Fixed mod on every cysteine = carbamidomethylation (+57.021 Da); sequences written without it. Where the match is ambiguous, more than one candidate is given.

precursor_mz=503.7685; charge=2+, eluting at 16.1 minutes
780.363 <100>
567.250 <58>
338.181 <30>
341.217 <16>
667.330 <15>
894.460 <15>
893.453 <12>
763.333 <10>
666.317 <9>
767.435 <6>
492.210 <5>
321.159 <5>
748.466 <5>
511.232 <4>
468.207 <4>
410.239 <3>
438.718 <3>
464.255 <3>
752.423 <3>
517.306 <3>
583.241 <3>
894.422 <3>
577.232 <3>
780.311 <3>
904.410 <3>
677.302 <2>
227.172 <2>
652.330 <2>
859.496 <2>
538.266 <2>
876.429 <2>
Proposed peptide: ILNVGGDYR
Certainty: 99%
Competing matches: none in contention
PTMs: none
Calculated monoisotopic mass: 1005.5243 Da
Mass error: -1.9 ppm
Matched intensity: 72%
Bonds covered: 5 of 8
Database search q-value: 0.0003
Fragment assignments: 338.181 -> y2; 567.250 -> y5; 666.317 -> y6; 780.363 -> y7; 893.453 -> y8; 227.172 -> b2; 341.217 -> b3; 763.333 -> y7-NH3; 438.718 -> y8-NH3(2+); 652.330 -> b7-NH3

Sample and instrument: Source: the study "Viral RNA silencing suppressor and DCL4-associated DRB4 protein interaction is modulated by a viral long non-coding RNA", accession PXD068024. The sample under study is from Nicotiana benthamiana. Enzymatic digestion was performed using trypsin.